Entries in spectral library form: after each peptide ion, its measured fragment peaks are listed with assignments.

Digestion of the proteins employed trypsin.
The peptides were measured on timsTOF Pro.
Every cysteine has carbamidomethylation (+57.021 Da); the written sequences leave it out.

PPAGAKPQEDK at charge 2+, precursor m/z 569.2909
247.102:248 287.145:229 298.009:163 303.670:265 314.170:194
317.219:217 364.034:186 391.177:419(y_3) 419.656:342 431.217:161
437.220:223 467.744:290 487.792:230 488.201:223 489.587:179
497.902:167 501.218:182(y_4-H2O) 504.240:182 509.692:240 513.741:282
519.767:186 520.765:999(y_10 2+) 521.274:217 529.181:223 531.202:177
541.126:169 543.243:269 562.261:304 571.269:304 573.337:171
581.301:165 585.296:207 599.248:182 611.221:217 616.287:805(y_5)
619.277:182 620.326:177 632.182:219 639.728:192 684.336:215
693.257:175 712.184:273 721.319:182 736.240:181 745.355:236
747.401:186(b_8) 754.308:167 762.329:165 767.247:215 779.406:265
780.407:365 782.346:498 794.239:200 797.358:179 815.299:194
847.401:175 872.443:344(y_8) 911.398:179 943.449:317 991.478:342(b_10)
992.477:421(b_10 isotope) 1018.502:169 1039.466:169 1040.536:705(y_10)
Conf.: 90%

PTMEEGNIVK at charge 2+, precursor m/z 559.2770
283.105:112 284.661:128 292.042:135 351.160:139 374.051:164
380.188:133 397.153:113 405.121:139 405.648:114 414.194:136(int EGNI)
415.090:115 424.187:160 433.207:122 440.247:132 441.175:166(b_4-H2O)
465.725:114 473.303:194(y_4) 483.215:122 486.612:127 487.285:135
515.329:111 527.231:140 530.037:136 530.320:159(y_5) 531.322:192
542.140:189 542.214:136 550.166:132 556.131:115 561.198:130
576.308:124 588.224:157(b_5) 595.194:111 604.175:124 624.122:132
630.971:166 639.272:195 643.797:166 657.248:128 659.371:471(y_6)
660.358:126 674.300:114 701.277:112 702.406:117 704.830:177
741.278:192(b_7-H2O) 742.263:258(b_7-NH3) 748.326:117 759.292:230(b_7) 760.348:323
770.393:253(y_7-H2O) 775.323:201 788.402:313(y_7) 790.418:216 873.376:239
876.469:165 890.336:111 919.445:999(y_8) 961.387:147 987.509:121
1002.473:159(y_9-H2O) 1020.492:752(y_9) 1022.479:152 1088.592:203
Conf.: 99%

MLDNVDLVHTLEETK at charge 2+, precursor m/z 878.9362
329.148:119 345.154:142 352.189:111 367.161:171 372.129:150
429.176:183 446.202:131(a_4) 474.197:133(b_4) 476.198:297 489.234:130
506.234:185(y_4) 528.230:362 545.267:580(a_5) 558.251:168 566.292:137
572.268:119 573.261:157(b_5) 592.283:200 592.802:137(y_10 2+) 595.307:133
610.283:153 614.717:119 619.321:240(y_5) 625.246:194 634.309:131
656.324:227 657.317:177 675.900:151 676.381:136 688.289:174(b_6)
689.294:236 699.361:165(y_12 2+) 699.876:316 701.362:119 720.374:316(y_6)
740.362:177 744.313:191 746.434:128 755.368:131(b_13 2+) 757.375:521
784.339:130(b_7-NH3) 809.902:173 812.382:140 818.892:163 857.423:999(y_7)
857.456:130 859.438:156 869.926:143(parent-H2O 2+) 870.418:356(parent-NH3 2+) 874.449:182
875.647:120 880.964:341 883.107:171 885.218:122 885.578:137
956.505:225(y_8) 966.484:119 1069.566:133(y_9) 1094.505:120 1124.504:154
1184.608:259(y_10) 1185.630:240 1283.677:259(y_11) 1349.745:136
Conf.: 99%

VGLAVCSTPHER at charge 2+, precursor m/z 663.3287
235.117:79(int PH) 270.176:135(b_3) 288.094:72 295.210:56 312.146:65
331.107:57 341.211:176(b_4) 365.201:69 402.211:60 412.285:214
417.166:49 427.176:72 434.686:80(y_7-H2O 2+) 440.495:51 443.690:201(y_7 2+)
489.206:69 493.229:75(y_8 2+) 501.246:71 503.227:68 512.292:67
521.234:58(y_4-NH3) 529.240:56 529.747:69 534.309:48 535.711:66
538.268:530(y_4) 541.702:46 557.840:88 562.295:65 573.318:51
591.309:132 598.308:71 600.307:61(b_6) 604.273:51 604.308:86
605.273:93(y_11-NH3 2+) 613.792:195(y_11 2+) 639.311:280(y_5) 654.825:76(parent-NH3 2+) 655.813:51
676.302:56 694.262:61 698.357:44 709.326:52(y_6-NH3) 726.347:559(y_6)
727.334:48 753.376:91 760.383:67 797.470:44 886.377:999(y_7)
888.391:167 907.828:54 949.441:44 977.619:50 985.400:53
985.425:52 985.444:477(y_8) 987.454:70 1004.515:62 1056.477:119(y_9)
1058.492:119 1059.476:86 1066.464:57 1169.569:56(y_10)
Conf.: 99%